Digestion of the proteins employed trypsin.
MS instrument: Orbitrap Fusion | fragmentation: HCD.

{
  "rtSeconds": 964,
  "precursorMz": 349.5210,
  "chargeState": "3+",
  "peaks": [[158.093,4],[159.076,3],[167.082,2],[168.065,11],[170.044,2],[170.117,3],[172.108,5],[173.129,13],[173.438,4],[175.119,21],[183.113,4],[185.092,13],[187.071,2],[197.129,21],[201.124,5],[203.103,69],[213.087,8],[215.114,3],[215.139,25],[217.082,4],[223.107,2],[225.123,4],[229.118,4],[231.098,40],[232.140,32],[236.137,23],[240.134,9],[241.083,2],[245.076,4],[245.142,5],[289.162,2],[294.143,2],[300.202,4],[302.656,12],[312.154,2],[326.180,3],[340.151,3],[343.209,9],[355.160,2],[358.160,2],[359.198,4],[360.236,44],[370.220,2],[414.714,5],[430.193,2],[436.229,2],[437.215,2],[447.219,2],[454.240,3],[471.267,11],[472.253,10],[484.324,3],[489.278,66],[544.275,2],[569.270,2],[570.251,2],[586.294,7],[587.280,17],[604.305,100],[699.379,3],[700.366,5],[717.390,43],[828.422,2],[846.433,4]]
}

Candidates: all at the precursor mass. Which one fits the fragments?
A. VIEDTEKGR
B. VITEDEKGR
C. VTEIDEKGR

Select C (VTEIDEKGR). b and y ions matched: 5 for A, 7 for B and 11 for C.

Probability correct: 99%
Assigned peaks: 604.305: y5 | 203.103: internal TE-CO | 489.278: y4 | 360.236: y3 | 717.390: y6 | 231.098: internal TE | 232.140: y2 | 236.137: y4-H2O 2+ | 175.119: y1 | 587.280: y5-NH3 | 173.129: a2 | 302.656: y5 2+ | 471.267: y4-H2O | 472.253: y4-NH3 | 343.209: y3-NH3 | 213.087: internal TE-H2O | 586.294: y5-H2O | 201.124: b2 | 172.108: y3-NH3 2+ | 414.714: y7-H2O 2+ | 700.366: y6-NH3 | 245.142: y4 2+ | 183.113: b2-H2O | 359.198: y6 2+ | 846.433: y7 | 158.093: y1-NH3 | 229.118: internal ID | 217.082: internal DE-CO | 245.076: internal DE | 215.114: y2-NH3 | 340.151: internal EID-H2O | 699.379: y6-H2O | 828.422: y7-H2O | 294.143: y5-NH3 2+ | 430.193: internal DEKG | 312.154: b3-H2O | 358.160: internal EID